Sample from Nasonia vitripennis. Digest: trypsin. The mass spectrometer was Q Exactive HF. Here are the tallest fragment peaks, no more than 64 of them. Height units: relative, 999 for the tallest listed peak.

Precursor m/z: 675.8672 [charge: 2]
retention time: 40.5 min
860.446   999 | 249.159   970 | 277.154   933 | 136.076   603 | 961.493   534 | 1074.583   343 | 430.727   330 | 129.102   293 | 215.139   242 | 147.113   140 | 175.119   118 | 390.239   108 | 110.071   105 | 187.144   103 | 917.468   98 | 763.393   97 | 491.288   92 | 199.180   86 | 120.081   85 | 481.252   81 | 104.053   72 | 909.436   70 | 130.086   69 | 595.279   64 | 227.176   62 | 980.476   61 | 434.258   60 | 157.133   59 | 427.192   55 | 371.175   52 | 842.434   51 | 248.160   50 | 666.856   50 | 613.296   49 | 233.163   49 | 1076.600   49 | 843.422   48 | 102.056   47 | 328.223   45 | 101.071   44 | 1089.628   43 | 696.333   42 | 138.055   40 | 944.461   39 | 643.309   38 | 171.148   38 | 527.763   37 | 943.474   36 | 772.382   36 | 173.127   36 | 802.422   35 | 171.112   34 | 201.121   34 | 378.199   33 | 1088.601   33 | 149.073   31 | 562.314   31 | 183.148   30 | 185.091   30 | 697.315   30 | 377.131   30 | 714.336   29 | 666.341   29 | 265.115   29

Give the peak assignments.
101.071 immonium Q
129.102 y1-H2O
130.086 y1-NH3
136.076 immonium Y
147.113 y1
173.127 int. VT-CO
185.091 int. PS
187.144 int. IT-CO
199.180 int. LI-CO
201.121 int. VT
215.139 int. IT
227.176 int. LI
248.160 y2
249.159 a2
277.154 b2
328.223 int. LIT
390.239 b3
427.192 int. PSNQ
430.727 y8^2
434.258 y4
481.252 y9^2
491.288 b4
562.314 y5
613.296 int. PSNQSV
666.856 precursor-H2O^2
763.393 y7
772.382 b7-NH3
842.434 y8-H2O
843.422 y8-NH3
860.446 y8
917.468 b8
944.461 y9-NH3
961.493 y9
1074.583 y10

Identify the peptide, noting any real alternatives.
YLITPSNQSVTK
Chance of being right: 99%

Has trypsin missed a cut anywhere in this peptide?
The peptide contains none.

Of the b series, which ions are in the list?
b2, b3, b4 and b8.